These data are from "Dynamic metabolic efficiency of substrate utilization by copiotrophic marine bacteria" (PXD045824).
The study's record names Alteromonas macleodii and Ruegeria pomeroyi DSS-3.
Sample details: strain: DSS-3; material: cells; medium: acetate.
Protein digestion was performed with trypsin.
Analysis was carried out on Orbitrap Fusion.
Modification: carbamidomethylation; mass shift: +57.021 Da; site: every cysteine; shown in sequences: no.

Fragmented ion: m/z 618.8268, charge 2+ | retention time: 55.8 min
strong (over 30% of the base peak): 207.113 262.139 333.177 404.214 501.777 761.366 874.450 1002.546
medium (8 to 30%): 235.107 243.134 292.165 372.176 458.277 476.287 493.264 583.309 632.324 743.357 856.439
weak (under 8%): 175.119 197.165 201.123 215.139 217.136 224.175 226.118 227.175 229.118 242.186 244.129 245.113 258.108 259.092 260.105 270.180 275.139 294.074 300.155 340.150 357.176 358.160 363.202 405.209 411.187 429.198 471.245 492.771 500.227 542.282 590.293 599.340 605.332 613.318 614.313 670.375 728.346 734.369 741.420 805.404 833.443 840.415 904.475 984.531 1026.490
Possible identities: {"AYKLEEVAADK": "99%"}
PTMs: none | Molecular formula: C55H89N13O19 | Calculated monoisotopic mass: 1235.6398 Da | Precursor mass error: -0.6 ppm | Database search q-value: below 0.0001 | Taxon: Ruegeria pomeroyi | Residues whose order the peaks leave open: D10-K11
Labelled peaks: 874.450 is y8; 761.366 is y7; 207.113 is a2; 501.777 is y9^2+; 404.214 is y4; 1002.546 is y9; 262.139 is y2; 333.177 is y3; 476.287 is b4; 632.324 is y6; 292.165 is YK internal; 372.176 is LEE internal; 493.264 is y9-NH3^2+; 458.277 is b4-H2O; 235.107 is b2; 583.309 is y10^2+; 243.134 is LE internal; 743.357 is y7-H2O; 856.439 is y8-H2O; 363.202 is b3; 358.160 is EEV internal; 340.150 is EEV-H2O internal; 259.092 is EE internal; 244.129 is y2-H2O; 215.139 is LE-CO internal; 429.198 is EEVA internal; 471.245 is LEEV internal; 605.332 is b5; 734.369 is b6; 833.443 is b7; 258.108 is AAD internal; 614.313 is y6-H2O; 242.186 is KL internal; 300.155 is EVA internal; 357.176 is VAAD internal; 904.475 is b8; 201.123 is EV-CO internal; 245.113 is y2-NH3; 984.531 is y9-H2O; 492.771 is y9-H2O^2+; 229.118 is EV internal